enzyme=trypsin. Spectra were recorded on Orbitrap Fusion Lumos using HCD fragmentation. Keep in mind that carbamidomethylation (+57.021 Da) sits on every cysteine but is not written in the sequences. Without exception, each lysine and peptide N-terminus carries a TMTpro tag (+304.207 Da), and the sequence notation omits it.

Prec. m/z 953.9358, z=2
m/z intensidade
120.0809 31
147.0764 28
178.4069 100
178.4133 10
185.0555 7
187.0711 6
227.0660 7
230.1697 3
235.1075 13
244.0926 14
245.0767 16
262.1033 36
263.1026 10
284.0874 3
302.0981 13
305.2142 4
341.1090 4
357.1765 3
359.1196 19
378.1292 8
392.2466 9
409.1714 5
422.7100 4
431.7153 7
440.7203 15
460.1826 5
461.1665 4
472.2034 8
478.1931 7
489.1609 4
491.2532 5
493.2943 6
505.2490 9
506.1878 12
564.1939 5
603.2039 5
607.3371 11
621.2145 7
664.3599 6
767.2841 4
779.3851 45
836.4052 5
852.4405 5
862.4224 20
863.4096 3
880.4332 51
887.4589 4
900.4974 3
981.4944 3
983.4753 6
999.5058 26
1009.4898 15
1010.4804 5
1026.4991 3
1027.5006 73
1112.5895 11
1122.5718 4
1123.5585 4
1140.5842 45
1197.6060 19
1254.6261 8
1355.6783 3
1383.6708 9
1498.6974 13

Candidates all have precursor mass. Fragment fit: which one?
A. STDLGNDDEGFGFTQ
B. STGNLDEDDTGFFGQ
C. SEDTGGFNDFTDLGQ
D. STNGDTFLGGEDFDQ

Answer: D

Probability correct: 99%
Explained peaks: 147.0764 is y1 | 262.1033 is y2 | 409.1714 is y3 | 767.2841 is y7 | 392.2466 is b1 | 493.2943 is b2 | 607.3371 is b3 | 664.3599 is b4 | 779.3851 is b5 | 880.4332 is b6 | 1027.5006 is b7 | 1140.5842 is b8 | 1197.6060 is b9 | 1254.6261 is b10 | 1383.6708 is b11 | 1498.6974 is b12 | 244.0926 is y2-H2O | 245.0767 is y2-NH3 | 506.1878 is y4-H2O | 862.4224 is b6-H2O | 863.4096 is b6-NH3 | 1009.4898 is b7-H2O | 1010.4804 is b7-NH3 | 1122.5718 is b8-H2O | 1123.5585 is b8-NH3 | 852.4405 is a6 | 999.5058 is a7 | 1112.5895 is a8 | 1355.6783 is a11 | 187.0711 is int. GE | 235.1075 is int. DF-CO | 263.1026 is int. DF | 284.0874 is int. GED-H2O | 302.0981 is int. GED | 357.1765 is int. LGGE | 359.1196 is int. GGED | 378.1292 is int. DFD | 120.0809 is imm F | 305.2142 is intact tag